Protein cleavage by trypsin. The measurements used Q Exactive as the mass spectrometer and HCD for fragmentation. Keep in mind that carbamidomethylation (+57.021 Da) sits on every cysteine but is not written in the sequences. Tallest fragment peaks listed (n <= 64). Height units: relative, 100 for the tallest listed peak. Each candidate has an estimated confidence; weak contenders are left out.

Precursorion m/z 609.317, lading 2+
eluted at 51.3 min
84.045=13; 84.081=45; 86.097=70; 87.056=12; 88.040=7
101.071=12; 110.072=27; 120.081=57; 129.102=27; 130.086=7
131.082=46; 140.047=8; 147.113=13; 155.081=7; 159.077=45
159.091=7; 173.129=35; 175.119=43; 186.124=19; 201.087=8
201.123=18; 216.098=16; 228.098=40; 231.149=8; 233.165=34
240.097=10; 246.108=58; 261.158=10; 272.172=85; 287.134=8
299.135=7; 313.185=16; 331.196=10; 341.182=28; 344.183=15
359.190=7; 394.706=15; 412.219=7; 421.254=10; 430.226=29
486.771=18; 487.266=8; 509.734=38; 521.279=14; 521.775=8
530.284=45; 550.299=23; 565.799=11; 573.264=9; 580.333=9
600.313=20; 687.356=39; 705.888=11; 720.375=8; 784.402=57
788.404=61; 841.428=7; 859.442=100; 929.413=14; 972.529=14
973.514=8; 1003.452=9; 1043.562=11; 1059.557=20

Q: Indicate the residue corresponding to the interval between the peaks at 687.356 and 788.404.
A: The gap amounts to 101.048; the matching residue is threonine (T) at residue mass 101.048.

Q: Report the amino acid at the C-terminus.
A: Arginine [R].

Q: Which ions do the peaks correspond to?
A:
* 859.442 = y7
* 86.097 = L/I immonium
* 788.404 = y6
* 246.108 = b3
* 120.081 = F immonium
* 131.082 = a2
* 530.284 = y9^2
* 159.077 = b2
* 175.119 = y1
* 228.098 = b3-H2O
* 687.356 = y5
* 173.129 = SI-CO internal
* 430.226 = b5
* 341.182 = b4-H2O
* 110.072 = H immonium
* 550.299 = y4
* 600.313 = precursor-H2O^2
* 1059.557 = y9
* 486.771 = y8^2
* 201.123 = SI internal
* 394.706 = y6^2
* 344.183 = y5^2
* 521.279 = y9-H2O^2
* 972.529 = y8
* 84.045 = E-H2O immonium
* 565.799 = y10^2
* 331.196 = a4
* 421.254 = y3
* 521.775 = y9-NH3^2
* 841.428 = y7-H2O
* 412.219 = b5-H2O
* 359.190 = b4

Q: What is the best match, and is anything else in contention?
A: SASIATHEFVR [secure, 99%]

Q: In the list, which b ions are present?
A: b2, b3, b4 and b5.

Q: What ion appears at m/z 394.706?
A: The ion y6^2 accounts for m/z 394.706: the last 6 residues (THEFVR), charge 2+.

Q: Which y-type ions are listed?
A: y1, y3, y4, y5, y6, y7, y8, y9 and y10.